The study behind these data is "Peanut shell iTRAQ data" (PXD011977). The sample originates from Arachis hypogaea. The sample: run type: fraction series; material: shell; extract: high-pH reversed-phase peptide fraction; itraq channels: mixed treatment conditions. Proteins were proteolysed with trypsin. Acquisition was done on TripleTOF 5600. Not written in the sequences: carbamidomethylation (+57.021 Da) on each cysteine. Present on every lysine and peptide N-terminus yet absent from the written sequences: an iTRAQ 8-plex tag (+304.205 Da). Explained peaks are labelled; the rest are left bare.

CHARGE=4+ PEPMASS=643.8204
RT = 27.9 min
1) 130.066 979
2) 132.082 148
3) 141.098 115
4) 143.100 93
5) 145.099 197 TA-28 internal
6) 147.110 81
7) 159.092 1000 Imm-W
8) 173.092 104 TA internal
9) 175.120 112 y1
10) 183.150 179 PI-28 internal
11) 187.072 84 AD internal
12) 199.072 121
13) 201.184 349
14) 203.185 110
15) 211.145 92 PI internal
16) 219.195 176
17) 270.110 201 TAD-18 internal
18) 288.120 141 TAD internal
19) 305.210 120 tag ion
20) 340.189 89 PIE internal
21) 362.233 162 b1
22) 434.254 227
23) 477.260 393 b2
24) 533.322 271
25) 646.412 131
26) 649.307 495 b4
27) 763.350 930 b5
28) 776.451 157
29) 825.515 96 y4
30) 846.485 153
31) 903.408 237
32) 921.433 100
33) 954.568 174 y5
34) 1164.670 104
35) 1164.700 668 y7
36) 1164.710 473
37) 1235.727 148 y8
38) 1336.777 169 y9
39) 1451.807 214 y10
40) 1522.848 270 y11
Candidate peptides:
#1 GDGDNWTADTAPIEAFKR (confidence 99%)
Calculated mass: 2571.3179 Da; Mass error: -25.4 ppm; Share of listed intensity explained: 60%; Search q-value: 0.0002; Precursor neutral mass: 2571.252 Da